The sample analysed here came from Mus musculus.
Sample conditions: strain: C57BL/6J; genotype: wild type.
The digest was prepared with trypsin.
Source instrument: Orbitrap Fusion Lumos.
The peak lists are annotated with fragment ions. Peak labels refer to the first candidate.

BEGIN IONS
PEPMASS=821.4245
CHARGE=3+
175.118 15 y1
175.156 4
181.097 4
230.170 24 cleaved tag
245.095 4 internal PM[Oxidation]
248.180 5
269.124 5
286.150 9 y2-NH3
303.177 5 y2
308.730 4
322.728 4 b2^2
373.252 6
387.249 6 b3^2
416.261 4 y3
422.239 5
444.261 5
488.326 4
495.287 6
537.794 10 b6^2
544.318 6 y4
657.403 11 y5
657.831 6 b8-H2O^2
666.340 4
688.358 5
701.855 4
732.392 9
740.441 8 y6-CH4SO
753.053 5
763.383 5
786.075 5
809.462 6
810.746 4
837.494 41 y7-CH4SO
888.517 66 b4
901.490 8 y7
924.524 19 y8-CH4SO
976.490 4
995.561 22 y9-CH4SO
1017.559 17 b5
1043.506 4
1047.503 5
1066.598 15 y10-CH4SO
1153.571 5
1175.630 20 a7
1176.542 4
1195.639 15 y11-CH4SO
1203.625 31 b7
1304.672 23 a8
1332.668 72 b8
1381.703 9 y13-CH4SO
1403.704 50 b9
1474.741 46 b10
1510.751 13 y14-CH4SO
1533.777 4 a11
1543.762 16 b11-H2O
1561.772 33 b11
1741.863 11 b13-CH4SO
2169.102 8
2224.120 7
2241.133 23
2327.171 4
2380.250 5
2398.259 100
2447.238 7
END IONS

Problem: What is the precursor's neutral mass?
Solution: The value is 2461.252 Da, the product of (m/z − 1.00728) and 3.

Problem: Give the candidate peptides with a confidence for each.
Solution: [TMT6plex]-GK[TMT6plex]EDEGEEAASPM[Oxidation]LQIQR, probability 99%

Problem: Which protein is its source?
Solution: Cytoplasmic dynein 1 heavy chain 1 (Dync1h1, Q9JHU4), residues 2398 to 2415.

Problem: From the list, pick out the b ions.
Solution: b2, b3, b4, b5, b6, b7, b8, b9, b10 and b11.